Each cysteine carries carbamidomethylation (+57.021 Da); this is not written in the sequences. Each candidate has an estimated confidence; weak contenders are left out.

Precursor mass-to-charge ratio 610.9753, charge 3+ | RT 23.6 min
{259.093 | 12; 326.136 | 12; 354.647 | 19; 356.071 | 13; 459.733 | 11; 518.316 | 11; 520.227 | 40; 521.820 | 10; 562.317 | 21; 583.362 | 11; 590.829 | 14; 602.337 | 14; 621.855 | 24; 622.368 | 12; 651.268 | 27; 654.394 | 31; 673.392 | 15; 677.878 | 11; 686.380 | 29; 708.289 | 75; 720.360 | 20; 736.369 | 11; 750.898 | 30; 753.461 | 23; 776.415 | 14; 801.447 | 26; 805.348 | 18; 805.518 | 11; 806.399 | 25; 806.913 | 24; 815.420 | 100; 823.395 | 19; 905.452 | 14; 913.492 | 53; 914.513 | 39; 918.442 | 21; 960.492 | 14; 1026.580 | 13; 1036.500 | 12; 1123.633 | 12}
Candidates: {"HGGGGPGMGPICVASHLVK": 0.90}
Monoisotopic mass: 1829.9029 Da | Share of listed intensity explained: 41% | Bonds covered: 8 of 18 | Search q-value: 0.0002
Ions assigned: 326.136 [b8++] | 354.647 [b9++] | 520.227 [b7] | 562.317 [y10++] | 583.362 [y5] | 590.829 [y11++] | 651.268 [b8] | 654.394 [y6] | 708.289 [b9] | 753.461 [y7] | 805.348 [b10] | 913.492 [y8] | 1026.580 [y9] | 1123.633 [y10]

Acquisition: Organism: Myxococcus xanthus DK 1622. Proteins were cut into peptides with trypsin. Instrument and fragmentation method: Orbitrap Exploris 480, HCD.